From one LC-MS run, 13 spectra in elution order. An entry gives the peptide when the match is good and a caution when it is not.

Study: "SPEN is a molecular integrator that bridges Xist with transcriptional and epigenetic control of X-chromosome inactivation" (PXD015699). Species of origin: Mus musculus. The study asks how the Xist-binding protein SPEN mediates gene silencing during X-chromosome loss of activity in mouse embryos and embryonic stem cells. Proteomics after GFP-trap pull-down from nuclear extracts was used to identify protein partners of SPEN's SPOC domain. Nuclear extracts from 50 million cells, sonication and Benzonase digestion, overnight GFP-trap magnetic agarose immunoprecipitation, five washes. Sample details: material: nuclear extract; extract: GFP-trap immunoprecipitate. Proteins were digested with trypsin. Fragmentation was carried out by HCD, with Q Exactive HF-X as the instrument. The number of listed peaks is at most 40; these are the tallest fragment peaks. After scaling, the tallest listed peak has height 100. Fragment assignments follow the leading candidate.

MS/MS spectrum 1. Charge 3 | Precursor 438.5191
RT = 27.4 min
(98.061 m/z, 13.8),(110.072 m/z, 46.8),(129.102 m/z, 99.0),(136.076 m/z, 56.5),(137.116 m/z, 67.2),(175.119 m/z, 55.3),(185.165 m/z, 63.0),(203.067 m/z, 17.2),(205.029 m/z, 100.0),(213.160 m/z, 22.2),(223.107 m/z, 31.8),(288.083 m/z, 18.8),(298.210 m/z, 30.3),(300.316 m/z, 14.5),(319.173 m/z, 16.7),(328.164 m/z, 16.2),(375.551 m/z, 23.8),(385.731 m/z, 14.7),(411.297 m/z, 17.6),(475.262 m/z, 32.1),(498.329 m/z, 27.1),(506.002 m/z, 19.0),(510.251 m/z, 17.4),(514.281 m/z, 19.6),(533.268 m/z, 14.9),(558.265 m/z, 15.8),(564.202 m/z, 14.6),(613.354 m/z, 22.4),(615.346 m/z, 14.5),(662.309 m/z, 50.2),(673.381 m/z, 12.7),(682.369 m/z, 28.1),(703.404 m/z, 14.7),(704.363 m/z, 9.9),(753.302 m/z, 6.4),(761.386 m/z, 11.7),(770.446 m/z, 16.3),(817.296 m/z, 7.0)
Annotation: -
Peptide: no reliable match

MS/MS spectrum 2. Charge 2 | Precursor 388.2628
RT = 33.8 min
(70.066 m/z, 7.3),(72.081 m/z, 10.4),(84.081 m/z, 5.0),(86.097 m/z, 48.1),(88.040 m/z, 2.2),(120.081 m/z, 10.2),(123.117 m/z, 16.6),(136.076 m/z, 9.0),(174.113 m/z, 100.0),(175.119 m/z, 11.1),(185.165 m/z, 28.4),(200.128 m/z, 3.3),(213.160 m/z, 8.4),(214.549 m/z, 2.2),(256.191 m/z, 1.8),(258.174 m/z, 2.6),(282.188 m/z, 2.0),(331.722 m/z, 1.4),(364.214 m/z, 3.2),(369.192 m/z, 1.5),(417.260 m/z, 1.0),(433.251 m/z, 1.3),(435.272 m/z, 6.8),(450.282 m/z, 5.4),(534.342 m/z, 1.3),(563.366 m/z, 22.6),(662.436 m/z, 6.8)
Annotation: -
Peptide: unassigned

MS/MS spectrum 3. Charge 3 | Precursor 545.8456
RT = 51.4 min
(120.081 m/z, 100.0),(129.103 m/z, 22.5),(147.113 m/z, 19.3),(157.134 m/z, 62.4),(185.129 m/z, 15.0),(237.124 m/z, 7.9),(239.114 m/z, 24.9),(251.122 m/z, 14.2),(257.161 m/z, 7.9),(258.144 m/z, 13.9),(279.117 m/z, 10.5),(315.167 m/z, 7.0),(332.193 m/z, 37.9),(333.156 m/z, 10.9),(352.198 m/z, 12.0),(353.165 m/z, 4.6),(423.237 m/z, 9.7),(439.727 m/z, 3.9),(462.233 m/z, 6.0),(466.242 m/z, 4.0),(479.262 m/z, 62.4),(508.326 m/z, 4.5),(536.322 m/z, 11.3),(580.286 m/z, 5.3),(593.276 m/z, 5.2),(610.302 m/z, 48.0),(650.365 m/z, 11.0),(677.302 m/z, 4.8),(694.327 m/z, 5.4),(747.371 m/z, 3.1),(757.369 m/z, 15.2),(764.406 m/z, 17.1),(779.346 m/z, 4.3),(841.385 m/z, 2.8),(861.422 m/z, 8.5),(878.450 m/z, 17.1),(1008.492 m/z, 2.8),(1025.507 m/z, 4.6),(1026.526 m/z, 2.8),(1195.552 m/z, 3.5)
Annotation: -
Peptide: no confident match
Seems to contain ions of: AITHLNNNFMFGQK (3+, m/z 545.61): y1 147.11, b2 185.13, y3 332.19, b4 423.24, y4 479.26, b5 536.32, y5 610.30, b6 650.37, y6 757.37, b7 764.41, b8 878.45

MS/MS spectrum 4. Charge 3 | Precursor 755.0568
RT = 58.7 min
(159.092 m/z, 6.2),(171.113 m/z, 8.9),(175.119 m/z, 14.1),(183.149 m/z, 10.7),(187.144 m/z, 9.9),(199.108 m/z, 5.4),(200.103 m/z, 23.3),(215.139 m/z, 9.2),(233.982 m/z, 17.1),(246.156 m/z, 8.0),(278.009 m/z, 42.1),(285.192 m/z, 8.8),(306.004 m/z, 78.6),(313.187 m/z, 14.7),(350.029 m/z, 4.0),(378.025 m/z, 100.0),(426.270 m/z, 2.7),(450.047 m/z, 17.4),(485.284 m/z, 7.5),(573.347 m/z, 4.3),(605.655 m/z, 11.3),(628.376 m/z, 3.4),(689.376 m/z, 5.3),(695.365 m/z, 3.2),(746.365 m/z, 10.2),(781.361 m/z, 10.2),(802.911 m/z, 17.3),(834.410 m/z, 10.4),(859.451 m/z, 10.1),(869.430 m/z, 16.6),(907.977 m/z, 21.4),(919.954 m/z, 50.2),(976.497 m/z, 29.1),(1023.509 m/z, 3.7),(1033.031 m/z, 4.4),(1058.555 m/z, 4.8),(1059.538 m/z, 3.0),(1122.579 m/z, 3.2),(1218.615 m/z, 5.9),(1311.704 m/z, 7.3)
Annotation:
* 200.10 = b2
* 313.19 = b3
* 175.12 = y1
* 746.37 = b12^2+
* 285.19 = a3
* 246.16 = y2
Peptide: AQLQEELRQEHERELQAR
Probability: 0.85
Other possibilities: something else, 0.15
Mods: none
Monoisotopic mass: 2262.1465 Da
Intensity explained: 13%
Bond coverage: 5 of 17
Protein's organism: Mus musculus

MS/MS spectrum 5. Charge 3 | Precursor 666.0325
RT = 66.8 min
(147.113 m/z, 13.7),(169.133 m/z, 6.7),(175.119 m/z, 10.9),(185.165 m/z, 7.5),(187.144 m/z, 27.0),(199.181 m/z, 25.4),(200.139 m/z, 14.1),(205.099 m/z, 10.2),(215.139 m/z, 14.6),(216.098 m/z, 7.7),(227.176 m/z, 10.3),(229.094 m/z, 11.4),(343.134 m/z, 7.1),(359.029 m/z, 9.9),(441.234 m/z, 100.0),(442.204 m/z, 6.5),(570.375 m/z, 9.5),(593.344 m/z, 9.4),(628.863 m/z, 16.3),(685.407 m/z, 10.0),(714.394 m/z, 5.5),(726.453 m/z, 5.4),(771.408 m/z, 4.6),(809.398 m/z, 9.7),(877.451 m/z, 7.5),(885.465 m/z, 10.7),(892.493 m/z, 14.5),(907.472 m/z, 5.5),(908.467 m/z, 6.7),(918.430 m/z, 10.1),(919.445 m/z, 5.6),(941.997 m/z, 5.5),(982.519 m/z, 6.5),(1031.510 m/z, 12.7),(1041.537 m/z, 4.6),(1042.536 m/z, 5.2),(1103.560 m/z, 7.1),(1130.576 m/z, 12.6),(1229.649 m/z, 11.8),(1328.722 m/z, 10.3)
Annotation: -
Peptide: none found

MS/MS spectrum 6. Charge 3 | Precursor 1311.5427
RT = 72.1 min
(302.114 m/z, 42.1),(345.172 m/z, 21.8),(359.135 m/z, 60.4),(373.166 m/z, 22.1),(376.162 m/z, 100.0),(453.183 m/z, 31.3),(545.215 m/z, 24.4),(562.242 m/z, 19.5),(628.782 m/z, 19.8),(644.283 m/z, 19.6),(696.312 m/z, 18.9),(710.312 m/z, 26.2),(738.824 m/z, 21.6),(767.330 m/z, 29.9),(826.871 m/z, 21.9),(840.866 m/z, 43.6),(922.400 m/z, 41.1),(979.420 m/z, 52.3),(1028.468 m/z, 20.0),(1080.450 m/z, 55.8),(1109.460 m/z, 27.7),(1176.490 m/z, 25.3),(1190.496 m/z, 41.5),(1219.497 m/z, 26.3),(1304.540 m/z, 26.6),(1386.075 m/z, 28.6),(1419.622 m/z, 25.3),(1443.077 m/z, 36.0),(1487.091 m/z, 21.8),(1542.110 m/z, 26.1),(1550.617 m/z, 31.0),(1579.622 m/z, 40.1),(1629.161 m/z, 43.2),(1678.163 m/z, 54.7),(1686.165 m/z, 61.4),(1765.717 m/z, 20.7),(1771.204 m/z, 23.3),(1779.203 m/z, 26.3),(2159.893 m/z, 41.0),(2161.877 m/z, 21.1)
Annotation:
* 376.16 = y3
* 359.14 = y3-NH3
* 1080.45 = b24^2+
* 979.42 = b22^2+
* 840.87 = b20^2+
* 302.11 = internal DW
* 1190.50 = b26^2+
* 922.40 = b21^2+
* 2159.89 = b24
* 1443.08 = b31^2+
* 453.18 = b6
* 1550.62 = b33^2+
* 767.33 = b19^2+
* 1386.08 = b30^2+
* 1304.54 = b29^2+
* 710.31 = b17^2+
* 1542.11 = b33-NH3^2+
* 1419.62 = b17
* 545.22 = y4-NH3
* 373.17 = internal WW
* 345.17 = internal WW-CO
* 738.82 = b18^2+
* 1028.47 = b12
* 628.78 = b16^2+
* 562.24 = y4
Peptide: SGGGGHGGSR[Methyl]GFGGGGYGGFYNSDGYGGNYNSQGVDWWGN
Probability: 0.90
Mods: methylation on R10
Monoisotopic mass: 3931.6021 Da
Intensity explained: 66%
Bond coverage: 17 of 39
Protein's organism: Mus musculus

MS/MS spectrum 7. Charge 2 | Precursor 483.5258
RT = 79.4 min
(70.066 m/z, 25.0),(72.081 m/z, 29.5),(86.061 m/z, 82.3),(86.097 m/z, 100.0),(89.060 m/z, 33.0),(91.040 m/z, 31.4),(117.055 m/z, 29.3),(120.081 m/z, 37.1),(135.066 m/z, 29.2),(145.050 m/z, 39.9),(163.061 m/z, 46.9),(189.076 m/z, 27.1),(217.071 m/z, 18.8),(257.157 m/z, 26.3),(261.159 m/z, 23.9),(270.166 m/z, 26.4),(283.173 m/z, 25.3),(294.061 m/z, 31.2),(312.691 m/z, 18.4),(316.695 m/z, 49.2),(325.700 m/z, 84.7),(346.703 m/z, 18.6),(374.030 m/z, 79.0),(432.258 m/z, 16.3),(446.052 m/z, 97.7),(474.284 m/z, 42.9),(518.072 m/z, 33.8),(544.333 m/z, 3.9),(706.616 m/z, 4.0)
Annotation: -
Peptide: not identified

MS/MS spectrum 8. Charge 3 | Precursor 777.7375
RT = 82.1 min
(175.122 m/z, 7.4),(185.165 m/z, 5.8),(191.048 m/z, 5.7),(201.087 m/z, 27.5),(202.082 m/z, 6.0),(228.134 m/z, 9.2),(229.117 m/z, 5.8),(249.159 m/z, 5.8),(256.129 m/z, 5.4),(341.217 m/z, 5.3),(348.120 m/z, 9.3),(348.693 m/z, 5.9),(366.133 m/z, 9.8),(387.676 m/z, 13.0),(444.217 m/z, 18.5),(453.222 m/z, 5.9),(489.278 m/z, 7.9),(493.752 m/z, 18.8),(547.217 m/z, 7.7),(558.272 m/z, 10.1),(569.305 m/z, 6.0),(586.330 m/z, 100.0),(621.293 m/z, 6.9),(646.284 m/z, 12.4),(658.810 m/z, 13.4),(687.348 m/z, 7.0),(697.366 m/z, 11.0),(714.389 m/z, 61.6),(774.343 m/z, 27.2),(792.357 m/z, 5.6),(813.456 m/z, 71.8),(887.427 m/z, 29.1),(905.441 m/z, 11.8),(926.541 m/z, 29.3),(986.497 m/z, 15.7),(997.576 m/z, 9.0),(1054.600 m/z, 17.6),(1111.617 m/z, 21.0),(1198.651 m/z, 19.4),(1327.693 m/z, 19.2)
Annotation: -
Peptide: no reliable match

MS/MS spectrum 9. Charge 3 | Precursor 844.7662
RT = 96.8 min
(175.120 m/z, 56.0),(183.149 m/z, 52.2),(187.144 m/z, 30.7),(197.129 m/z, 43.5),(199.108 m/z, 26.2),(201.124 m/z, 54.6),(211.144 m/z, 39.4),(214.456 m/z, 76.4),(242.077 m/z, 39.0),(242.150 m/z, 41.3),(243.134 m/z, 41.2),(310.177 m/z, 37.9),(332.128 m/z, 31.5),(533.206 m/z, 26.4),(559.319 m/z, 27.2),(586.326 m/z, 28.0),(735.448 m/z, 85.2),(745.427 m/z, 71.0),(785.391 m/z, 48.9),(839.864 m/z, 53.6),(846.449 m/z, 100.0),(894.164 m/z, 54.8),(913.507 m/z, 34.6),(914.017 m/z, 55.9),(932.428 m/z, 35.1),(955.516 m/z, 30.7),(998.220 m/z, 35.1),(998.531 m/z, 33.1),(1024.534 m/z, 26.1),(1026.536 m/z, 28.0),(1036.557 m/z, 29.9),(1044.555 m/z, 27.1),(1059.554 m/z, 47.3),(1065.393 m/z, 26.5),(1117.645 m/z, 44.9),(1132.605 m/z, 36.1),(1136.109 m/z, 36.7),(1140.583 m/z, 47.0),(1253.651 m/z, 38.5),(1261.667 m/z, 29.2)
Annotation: -
Peptide: none found

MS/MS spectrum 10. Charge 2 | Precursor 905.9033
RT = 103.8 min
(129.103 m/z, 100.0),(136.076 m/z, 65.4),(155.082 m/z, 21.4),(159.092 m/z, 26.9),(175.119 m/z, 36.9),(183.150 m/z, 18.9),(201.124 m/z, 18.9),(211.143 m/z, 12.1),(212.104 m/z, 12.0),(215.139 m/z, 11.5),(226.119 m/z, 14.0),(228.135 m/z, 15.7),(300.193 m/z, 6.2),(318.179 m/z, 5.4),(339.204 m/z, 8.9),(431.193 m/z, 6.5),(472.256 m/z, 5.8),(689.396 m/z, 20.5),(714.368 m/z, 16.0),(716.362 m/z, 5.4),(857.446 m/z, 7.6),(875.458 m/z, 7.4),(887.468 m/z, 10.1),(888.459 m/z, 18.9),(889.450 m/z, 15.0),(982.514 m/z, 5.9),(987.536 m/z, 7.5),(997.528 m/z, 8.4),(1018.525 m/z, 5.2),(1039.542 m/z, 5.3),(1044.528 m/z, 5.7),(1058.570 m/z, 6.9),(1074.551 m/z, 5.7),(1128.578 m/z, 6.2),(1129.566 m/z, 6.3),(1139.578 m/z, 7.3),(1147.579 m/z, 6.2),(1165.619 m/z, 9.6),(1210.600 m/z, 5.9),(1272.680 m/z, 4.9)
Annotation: -
Peptide: no reliable match

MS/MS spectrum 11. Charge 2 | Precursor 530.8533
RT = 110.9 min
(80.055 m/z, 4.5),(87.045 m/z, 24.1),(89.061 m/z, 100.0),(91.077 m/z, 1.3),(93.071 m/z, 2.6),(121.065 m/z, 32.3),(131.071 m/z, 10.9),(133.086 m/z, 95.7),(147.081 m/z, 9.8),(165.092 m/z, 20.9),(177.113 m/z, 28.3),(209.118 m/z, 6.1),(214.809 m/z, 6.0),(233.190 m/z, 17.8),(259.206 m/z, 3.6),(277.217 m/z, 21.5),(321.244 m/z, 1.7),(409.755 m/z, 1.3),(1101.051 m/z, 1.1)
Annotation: -
Peptide: no peptide assigned

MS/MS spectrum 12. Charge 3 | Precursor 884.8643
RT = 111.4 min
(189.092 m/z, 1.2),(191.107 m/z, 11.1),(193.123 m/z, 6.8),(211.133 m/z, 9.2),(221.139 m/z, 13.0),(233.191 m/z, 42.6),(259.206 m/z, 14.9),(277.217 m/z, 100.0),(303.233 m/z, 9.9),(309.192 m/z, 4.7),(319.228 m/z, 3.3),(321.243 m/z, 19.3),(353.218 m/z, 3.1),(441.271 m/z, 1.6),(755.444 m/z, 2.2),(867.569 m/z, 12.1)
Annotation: -
Peptide: unassigned

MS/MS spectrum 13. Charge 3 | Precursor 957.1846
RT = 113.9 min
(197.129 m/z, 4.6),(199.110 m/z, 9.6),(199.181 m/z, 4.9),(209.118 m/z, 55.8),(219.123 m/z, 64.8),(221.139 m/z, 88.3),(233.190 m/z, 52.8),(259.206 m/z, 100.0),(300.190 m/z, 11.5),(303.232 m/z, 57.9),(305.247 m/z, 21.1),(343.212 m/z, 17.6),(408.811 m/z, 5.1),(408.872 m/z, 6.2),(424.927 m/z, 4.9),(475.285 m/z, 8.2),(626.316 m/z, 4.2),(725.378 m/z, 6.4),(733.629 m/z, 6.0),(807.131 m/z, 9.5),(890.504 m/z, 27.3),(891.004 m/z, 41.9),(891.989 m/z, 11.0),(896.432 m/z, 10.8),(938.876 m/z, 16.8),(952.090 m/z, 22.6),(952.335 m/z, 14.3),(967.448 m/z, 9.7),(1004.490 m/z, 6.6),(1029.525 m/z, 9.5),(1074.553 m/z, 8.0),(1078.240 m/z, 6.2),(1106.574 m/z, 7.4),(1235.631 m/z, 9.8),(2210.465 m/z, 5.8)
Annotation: -
Peptide: no confident match